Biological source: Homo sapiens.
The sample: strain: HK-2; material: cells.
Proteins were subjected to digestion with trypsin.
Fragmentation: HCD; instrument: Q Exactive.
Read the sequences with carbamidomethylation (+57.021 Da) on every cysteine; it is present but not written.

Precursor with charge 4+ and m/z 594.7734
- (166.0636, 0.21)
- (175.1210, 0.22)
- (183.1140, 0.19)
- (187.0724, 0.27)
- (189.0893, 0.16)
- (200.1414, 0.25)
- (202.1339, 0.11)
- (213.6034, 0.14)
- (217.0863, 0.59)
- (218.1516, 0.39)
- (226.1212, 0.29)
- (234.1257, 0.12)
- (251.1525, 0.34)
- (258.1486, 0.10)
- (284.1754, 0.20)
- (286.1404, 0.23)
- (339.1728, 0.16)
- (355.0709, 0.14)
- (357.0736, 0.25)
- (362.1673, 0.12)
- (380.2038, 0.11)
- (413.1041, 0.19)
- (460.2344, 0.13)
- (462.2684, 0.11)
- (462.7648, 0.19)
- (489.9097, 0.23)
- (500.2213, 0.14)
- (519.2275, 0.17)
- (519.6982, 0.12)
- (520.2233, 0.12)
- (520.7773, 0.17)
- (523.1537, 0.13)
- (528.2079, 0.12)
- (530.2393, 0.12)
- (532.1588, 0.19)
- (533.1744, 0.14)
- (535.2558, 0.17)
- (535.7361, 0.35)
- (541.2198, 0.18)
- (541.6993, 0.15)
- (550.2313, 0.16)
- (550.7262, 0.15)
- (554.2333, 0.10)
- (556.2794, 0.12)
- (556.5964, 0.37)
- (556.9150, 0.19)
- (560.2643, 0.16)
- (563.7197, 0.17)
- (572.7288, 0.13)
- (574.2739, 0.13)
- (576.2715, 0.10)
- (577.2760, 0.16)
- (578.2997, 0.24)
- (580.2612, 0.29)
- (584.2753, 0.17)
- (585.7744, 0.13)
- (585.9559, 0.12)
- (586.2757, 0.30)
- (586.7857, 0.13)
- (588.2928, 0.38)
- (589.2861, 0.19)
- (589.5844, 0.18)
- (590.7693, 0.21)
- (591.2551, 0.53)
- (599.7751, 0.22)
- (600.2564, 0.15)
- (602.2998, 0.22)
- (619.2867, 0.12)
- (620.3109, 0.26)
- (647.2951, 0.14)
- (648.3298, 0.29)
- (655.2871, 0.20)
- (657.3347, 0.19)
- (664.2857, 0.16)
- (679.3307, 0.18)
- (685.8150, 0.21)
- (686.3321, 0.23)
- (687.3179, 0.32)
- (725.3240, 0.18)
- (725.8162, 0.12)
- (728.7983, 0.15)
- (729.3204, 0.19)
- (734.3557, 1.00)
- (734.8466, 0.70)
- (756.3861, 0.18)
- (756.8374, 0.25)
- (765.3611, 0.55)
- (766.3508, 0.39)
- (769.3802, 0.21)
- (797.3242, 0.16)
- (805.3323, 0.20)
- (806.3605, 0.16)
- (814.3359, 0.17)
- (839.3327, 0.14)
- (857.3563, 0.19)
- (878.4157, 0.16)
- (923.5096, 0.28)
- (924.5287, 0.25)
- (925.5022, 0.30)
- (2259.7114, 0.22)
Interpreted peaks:
175.1210 y1+
460.2344 y4+
588.2928 y5+
500.2213 y8++
535.7361 y9++
599.7751 y10++
664.2857 y11++
728.7983 y12++
814.3359 y14++
535.2558 b4+
648.3298 b5+
286.1404 y5-NH3++
591.2551 y10-NH3++
655.2871 y11-H2O++
805.3323 y14-H2O++
Top hit: KQYDLTGNEEQACNHQNNGR (highly likely, 90%)
Precursor mass error: +14.1 ppm
Matched intensity: 16%
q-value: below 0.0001
Protein: DnaJ homolog subfamily B member 14 (DNAJB14, Q8TBM8)
Protein's organism: Homo sapiens
Stretches of unproven order: K1-D4, G7-N8, C13-H15, N17-G19